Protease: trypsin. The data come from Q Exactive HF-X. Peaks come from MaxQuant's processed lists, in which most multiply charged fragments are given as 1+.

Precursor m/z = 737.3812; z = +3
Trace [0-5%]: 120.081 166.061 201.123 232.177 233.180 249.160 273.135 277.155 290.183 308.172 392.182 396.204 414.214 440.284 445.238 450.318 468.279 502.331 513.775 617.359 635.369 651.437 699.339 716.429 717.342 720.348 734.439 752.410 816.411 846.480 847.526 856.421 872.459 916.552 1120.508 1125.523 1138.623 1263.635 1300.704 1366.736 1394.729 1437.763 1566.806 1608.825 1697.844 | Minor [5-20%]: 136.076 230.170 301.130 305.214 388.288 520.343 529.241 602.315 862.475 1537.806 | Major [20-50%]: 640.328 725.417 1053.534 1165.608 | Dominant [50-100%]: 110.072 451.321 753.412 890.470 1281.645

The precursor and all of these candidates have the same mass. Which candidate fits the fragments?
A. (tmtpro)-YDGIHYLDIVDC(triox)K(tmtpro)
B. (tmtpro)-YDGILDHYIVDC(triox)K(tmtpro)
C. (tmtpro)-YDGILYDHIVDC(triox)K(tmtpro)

A
Compare the matched b and y ions: 12 for A, 10 for B and 10 for C.

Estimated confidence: 90%
Peak assignments:
ion	m/z
imm H	110.072
imm Y	136.076
YL-CO internal	249.160
HY-CO internal	273.135
YL internal	277.155
HY internal	301.130
tag ion	305.214
GIH internal	308.172
YLD internal	392.182
IHY internal	414.214
a1	440.284
y1	451.321
b1	468.279
HYLD internal	529.241
y2	602.315
b3	640.328
y3	717.342
a4	725.417
b4	753.412
y4	816.411
a5	862.475
b5-H2O	872.459
b5	890.470
b6	1053.534
b8-H2O	1263.635
b8	1281.645
a9	1366.736
b9	1394.729
b11	1608.825